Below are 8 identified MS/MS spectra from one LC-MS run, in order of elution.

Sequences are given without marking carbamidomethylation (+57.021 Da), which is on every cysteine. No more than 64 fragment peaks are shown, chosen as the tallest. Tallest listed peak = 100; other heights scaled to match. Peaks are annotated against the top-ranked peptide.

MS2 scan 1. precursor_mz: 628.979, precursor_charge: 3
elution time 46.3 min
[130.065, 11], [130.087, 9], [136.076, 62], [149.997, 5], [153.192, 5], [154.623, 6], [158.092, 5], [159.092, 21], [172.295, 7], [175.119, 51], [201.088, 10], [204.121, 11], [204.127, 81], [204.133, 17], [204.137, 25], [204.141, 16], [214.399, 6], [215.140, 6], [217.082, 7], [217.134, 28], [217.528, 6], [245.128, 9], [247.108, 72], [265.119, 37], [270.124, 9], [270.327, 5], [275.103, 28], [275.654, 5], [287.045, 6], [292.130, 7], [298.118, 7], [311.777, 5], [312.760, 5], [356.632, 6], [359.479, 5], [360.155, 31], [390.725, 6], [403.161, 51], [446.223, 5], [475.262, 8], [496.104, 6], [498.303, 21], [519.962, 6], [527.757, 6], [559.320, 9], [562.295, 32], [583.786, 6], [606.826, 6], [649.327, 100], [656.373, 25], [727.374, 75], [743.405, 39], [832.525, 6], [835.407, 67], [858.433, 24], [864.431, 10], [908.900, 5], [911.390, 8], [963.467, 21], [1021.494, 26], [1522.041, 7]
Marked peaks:
175.119  y1 +R
559.320  y5
656.373  y6 +P
743.405  y7 +S
858.433  y8 +D
1021.494  y9 +Y
498.303  b4
727.374  b6 +ND
864.431  b7 +H
158.092  y1-NH3
136.076  imm Y
Ranked matches: {"RLIDNDHYDSPAIAER": 0.99}
Molecular formula: C80H125N25O28
Matched intensity: 29%
Order not shown by the fragments: R1-D4, N5-D6, A12-E15

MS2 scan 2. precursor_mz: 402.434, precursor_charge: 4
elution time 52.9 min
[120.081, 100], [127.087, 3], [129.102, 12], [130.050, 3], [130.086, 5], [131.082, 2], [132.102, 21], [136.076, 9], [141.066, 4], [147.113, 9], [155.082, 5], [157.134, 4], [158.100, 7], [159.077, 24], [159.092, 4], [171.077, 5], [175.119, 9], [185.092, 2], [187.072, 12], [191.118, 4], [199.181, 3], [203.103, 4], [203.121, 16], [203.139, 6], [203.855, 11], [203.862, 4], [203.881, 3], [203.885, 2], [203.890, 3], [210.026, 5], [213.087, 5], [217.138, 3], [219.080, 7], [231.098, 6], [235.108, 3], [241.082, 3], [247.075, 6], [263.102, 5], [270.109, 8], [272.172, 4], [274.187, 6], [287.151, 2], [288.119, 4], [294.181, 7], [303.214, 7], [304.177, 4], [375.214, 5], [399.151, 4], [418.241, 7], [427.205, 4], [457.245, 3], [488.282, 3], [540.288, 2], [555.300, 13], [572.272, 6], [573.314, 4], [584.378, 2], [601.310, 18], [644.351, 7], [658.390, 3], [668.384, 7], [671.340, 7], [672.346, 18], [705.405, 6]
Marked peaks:
147.113  y1 +K
303.214  y2 +R
418.241  y3 +D
555.300  y4 +H
668.384  y5 +L
187.072  b2 +DA
288.119  b3 +T
129.102  y1-H2O
130.086  y1-NH3
270.109  b3-H2O
399.151  b4-H2O
159.077  a2
203.103  internal-TE-CO
213.087  internal-TE-H2O
219.080  internal-DM-CO
231.098  internal-TE
235.108  internal-FD-CO
247.075  internal-DM
263.102  internal-FD
120.081  imm F
Ranked matches: {"DATEEFDMLHDRK": 0.99}
Molecular formula: C67H103N19O25S
Matched intensity: 50%
Order not shown by the fragments: D1-A2, E4-M8

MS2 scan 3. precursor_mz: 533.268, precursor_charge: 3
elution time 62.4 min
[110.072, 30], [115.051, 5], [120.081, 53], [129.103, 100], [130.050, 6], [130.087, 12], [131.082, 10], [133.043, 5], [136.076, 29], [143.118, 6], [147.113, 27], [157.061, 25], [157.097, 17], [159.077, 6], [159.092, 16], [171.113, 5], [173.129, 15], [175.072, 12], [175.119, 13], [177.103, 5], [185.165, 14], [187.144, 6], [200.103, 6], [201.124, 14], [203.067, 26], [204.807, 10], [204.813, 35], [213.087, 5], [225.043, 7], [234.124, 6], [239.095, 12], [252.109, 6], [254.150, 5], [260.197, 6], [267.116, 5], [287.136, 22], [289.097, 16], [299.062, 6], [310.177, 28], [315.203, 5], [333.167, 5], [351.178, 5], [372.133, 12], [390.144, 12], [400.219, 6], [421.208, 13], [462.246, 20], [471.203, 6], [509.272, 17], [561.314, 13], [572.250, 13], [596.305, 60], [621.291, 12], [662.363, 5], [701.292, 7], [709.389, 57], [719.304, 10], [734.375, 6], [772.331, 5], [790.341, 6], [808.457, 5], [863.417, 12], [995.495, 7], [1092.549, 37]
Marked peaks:
147.113  y1 +K
310.177  y2 +Y
509.272  y4 +AQ
596.305  y5 +S
709.389  y6 +L
808.457  y7 +V
289.097  b2 +CQ
390.144  b3 +T
719.304  b6 +VTE
790.341  b7 +A
129.103  y1-H2O
130.087  y1-NH3
421.208  y3-NH3
1092.549  y10-NH3
372.133  b3-H2O
471.203  b4-H2O
572.250  b5-H2O
701.292  b6-H2O
772.331  b7-H2O
133.043  a1
287.136  internal-SAQ
400.219  internal-LSAQ
136.076  imm Y
Ranked matches: {"CQTVTEAVLSAQYK": 0.99}
Molecular formula: C68H112N18O24S
Matched intensity: 51%
Order not shown by the fragments: C1-Q2, V4-E6, A11-Q12
Further peaks fit a co-eluting peptide: GVVNHPGEFTVWTR, charge 3, m/z 533.61; its peaks: b2 157.097, y1 175.119, y3 462.246, y4 561.314, y5 662.363, y8 995.495

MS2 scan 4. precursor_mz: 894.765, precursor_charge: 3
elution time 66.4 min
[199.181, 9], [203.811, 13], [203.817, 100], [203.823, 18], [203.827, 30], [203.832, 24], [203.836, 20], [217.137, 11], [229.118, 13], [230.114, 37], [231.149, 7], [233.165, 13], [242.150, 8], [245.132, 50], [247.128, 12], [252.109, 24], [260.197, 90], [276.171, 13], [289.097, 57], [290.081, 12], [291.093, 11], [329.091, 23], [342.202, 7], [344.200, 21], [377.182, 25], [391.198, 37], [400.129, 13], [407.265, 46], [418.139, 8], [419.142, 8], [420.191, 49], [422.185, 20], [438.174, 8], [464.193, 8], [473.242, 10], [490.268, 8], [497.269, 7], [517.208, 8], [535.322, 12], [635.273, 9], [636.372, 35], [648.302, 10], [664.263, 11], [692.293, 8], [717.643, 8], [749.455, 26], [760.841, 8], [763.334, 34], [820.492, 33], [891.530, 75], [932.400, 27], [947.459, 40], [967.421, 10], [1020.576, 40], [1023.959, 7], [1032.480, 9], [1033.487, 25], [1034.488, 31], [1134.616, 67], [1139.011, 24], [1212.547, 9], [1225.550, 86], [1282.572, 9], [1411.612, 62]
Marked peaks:
260.197  y2 +IK
407.265  y3 +F
535.322  y4 +Q
636.372  y5 +T
749.455  y6 +I
820.492  y7 +A
891.530  y8 +A
1020.576  y9 +E
1134.616  y10 +N
276.171  b2 +KF
391.198  b3 +D
947.459  b8
1225.550  b10 +YD
1282.572  b11 +G
1411.612  b12 +E
967.421  b17^2
1023.959  b18^2 +I
252.109  b4-NH3^2
230.114  internal-TQ
377.182  internal-TQF
438.174  internal-GEHN
490.268  internal-ITQF
Ranked matches: {"KFDEGRVDYDGEHNEAAITQFIK": 0.99}
Molecular formula: C118H176N32O40
Matched intensity: 50%
Order not shown by the fragments: K1-F2, E4-D8, Y9-D10, I22-K23

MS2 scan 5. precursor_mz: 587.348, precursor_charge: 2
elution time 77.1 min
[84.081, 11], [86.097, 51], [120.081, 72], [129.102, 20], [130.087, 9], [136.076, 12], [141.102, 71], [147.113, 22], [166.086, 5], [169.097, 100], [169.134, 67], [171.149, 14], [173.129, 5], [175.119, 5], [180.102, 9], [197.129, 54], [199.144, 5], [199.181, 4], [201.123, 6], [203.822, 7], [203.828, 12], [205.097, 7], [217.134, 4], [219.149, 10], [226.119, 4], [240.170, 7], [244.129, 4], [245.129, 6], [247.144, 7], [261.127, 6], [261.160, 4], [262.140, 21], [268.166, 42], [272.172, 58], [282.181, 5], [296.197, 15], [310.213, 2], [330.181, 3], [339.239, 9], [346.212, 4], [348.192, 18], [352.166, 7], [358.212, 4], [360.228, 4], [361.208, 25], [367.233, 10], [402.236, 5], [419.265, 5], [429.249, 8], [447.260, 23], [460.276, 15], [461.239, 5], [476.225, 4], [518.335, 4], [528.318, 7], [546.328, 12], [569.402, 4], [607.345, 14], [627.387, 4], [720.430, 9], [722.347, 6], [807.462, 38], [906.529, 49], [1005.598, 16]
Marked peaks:
147.113  y1 +K
262.140  y2 +D
361.208  y3 +V
460.276  y4 +V
607.345  y5 +F
720.430  y6 +I
807.462  y7 +S
906.529  y8 +V
1005.598  y9 +V
169.097  b2 +AP
268.166  b3 +V
367.233  b4 +V
129.102  y1-H2O
130.087  y1-NH3
244.129  y2-H2O
141.102  a2
240.170  a3
339.239  a4
169.134  internal-PV-CO
171.149  internal-VV-CO
173.129  internal-SI-CO
197.129  internal-PV
199.144  internal-VV
201.123  internal-SI
219.149  internal-FV-CO
247.144  internal-FV
261.160  internal-IF
296.197  internal-PVV
330.181  internal-SIF-H2O
346.212  internal-FVV
348.192  internal-SIF
360.228  internal-IFV
447.260  internal-VSIF
461.239  internal-FVVD
84.081  imm K-NH3
86.097  imm L/I
120.081  imm F
Ranked matches: {"APVVSIFVVDK": 0.99}
Molecular formula: C56H92N12O15
Matched intensity: 80%
Order not shown by the fragments: A1-P2

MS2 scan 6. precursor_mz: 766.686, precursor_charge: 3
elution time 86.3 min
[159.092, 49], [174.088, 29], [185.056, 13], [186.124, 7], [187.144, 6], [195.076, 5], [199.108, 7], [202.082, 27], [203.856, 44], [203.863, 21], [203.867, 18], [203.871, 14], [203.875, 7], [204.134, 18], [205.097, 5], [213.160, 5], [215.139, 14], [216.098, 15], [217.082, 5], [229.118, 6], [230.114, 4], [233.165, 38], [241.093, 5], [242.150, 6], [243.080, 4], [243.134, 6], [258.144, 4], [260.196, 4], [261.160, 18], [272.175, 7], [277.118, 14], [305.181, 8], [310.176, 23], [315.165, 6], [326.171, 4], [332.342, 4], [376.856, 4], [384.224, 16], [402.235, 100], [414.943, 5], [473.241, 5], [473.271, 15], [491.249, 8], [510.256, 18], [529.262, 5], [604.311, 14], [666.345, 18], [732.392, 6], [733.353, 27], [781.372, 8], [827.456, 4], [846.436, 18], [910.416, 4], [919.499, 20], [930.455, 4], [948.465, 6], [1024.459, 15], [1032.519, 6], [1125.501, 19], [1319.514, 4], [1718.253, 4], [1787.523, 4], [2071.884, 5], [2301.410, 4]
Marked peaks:
204.134  y2 +GK
305.181  y3 +T
402.235  y4 +P
473.271  y5 +A
604.311  y6 +M
733.353  y7 +E
846.436  y8 +L
1032.519  y9 +W
202.082  b2 +NS
186.124  y2-H2O
384.224  y4-H2O
185.056  b2-NH3
241.093  b3-H2O
174.088  a2
199.108  internal-PT
215.139  internal-LE-CO
243.134  internal-LE
159.092  imm W
Ranked matches: {"NSGGGAYNHNFFWLEMAPTGK": 0.90}
Molecular formula: C104H144N28O30S
Matched intensity: 45%
Order not shown by the fragments: N1-S2, G3-F12, G20-K21

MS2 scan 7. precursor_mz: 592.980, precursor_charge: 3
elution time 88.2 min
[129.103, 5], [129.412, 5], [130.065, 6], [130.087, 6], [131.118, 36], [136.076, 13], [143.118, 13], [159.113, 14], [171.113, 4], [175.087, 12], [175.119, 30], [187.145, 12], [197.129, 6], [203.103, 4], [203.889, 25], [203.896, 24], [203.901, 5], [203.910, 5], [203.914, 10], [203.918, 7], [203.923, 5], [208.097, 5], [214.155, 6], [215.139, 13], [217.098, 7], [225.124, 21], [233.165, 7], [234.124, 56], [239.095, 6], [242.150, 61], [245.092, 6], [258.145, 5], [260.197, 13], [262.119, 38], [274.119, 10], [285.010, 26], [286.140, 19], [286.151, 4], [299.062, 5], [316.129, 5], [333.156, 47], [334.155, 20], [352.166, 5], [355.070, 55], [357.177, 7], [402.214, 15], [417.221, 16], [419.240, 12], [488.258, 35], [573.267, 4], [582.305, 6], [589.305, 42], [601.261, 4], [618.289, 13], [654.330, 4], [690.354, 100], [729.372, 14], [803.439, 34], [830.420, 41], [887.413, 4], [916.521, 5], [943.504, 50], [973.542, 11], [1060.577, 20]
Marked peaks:
175.119  y1 +R
417.221  y3 +NQ
488.258  y4 +A
589.305  y5 +T
690.354  y6 +T
803.439  y7 +I
916.521  y8 +L
973.542  y9 +G
1060.577  y10 +S
262.119  b2 +NF
333.156  b3 +A
618.289  b6 +VDA
286.151  y2-NH3
245.092  b2-NH3
316.129  b3-NH3
601.261  b6-NH3
234.124  a2
143.118  internal-AV-CO
171.113  internal-AV
187.145  internal-IT-CO
197.129  internal-IT-H2O
203.103  internal-TT
215.139  internal-IT
258.145  internal-AVS
286.140  internal-AVD
357.177  internal-AVDA
Ranked matches: {"NFAVDAVSGLITTANQR": 0.99}
Molecular formula: C76H125N23O26
Matched intensity: 49%
Order not shown by the fragments: N1-F2, V4-A6, N15-Q16

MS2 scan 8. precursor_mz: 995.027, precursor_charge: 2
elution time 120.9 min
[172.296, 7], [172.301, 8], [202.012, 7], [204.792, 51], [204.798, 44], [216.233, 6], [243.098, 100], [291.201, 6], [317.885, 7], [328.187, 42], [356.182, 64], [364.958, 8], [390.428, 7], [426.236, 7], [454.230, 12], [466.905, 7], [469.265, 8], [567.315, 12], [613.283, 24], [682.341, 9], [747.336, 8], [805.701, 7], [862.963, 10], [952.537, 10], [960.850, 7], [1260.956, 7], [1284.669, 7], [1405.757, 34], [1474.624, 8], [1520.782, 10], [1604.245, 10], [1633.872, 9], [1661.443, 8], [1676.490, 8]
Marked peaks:
613.283  y5
952.537  y8 +LLI
1405.757  y12
1520.782  y13 +D
1633.872  y14 +L
243.098  b2 +[+42.0106]-AE
356.182  b3 +I
469.265  b4 +L
328.187  a3
454.230  internal-PENI
567.315  internal-PENIL
Ranked matches: {"[+42.0106]-AEILDPENILLITDSYK": 0.90}
Molecular formula: C90H145N19O31
Matched intensity: 56%
Order not shown by the fragments: A1-E2, P6-I9, T13-K17

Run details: Peptides were generated by digestion with trypsin. The spectra were recorded on Q Exactive.